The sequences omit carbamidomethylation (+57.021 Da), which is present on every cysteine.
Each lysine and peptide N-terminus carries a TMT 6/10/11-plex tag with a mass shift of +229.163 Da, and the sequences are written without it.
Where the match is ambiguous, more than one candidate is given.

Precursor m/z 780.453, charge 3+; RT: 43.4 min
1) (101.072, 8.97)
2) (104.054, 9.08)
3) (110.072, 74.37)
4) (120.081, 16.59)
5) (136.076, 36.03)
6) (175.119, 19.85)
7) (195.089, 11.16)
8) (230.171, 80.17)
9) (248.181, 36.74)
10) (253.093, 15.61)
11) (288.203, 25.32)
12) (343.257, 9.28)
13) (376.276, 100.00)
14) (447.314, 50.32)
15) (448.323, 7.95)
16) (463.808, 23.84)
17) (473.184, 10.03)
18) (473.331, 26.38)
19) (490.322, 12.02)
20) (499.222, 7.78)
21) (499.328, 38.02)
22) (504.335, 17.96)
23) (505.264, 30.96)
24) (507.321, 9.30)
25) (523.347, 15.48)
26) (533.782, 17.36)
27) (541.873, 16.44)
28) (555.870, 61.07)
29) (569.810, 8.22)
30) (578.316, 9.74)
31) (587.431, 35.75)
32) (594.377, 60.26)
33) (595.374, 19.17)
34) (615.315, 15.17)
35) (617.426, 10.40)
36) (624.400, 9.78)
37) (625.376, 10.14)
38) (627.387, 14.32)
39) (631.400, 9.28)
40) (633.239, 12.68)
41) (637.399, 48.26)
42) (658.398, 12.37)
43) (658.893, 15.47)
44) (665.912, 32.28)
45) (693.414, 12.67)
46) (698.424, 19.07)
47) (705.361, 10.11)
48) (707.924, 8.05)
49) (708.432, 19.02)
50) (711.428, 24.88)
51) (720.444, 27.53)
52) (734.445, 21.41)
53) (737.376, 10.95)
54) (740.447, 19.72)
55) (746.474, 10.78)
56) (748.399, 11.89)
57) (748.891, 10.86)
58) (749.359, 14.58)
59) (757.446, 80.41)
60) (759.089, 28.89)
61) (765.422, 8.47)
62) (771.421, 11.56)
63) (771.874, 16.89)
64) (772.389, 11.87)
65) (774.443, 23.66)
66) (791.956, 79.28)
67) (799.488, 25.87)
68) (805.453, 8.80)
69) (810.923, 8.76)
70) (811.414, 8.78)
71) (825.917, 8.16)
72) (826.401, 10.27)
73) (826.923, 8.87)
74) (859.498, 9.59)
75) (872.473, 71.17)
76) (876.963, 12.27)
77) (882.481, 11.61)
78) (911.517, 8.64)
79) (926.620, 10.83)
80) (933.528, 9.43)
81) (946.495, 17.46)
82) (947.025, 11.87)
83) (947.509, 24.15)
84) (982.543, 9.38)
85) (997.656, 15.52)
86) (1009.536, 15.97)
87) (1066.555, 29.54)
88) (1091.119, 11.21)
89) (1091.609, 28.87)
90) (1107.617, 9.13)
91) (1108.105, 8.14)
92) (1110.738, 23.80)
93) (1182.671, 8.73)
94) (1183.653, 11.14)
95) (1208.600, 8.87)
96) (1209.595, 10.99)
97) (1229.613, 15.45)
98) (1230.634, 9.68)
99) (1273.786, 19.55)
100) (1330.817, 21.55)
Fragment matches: y1 = 376.276; y4 = 757.446; intact tag = 230.171; b10++ = 791.956; Imm-H = 110.072; y5 = 872.473; b6++ = 555.870; y3 = 594.377; y2 = 447.314; b7++ = 637.399; b5++ = 499.328; Imm-Y = 136.076; b1 = 587.431; b8++ = 665.912; y6++ = 505.264; y7 = 1066.555; b4++ = 463.808; b6 = 1110.738; parent-H2O+++ = 774.443; b8 = 1330.817; b9++ = 734.445; b7 = 1273.786; y7++ = 533.782; Imm-F = 120.081; y6 = 1009.536; internal-HD = 253.093; b5 = 997.656; y8 = 1229.613; y8++ = 615.315; y13++ = 876.963; b5-H2O++ = 490.322; b12++ = 947.025; internal-GH = 195.089; b4 = 926.620; b13++ = 982.543
Sequences that fit:
- KPLEALYGHDYFAK (confident, 99%)
Mods: only the fixed ones | Molecular formula: C103[13C]12H174N21[15N]3O27 | Theoretical neutral mass: 2338.3294 Da | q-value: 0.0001 | Protein's organism: Rattus norvegicus

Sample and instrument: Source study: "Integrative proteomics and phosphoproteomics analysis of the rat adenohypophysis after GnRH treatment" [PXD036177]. This one is from Rattus norvegicus. Digested with trypsin. Data were collected with HCD fragmentation on Q Exactive HF.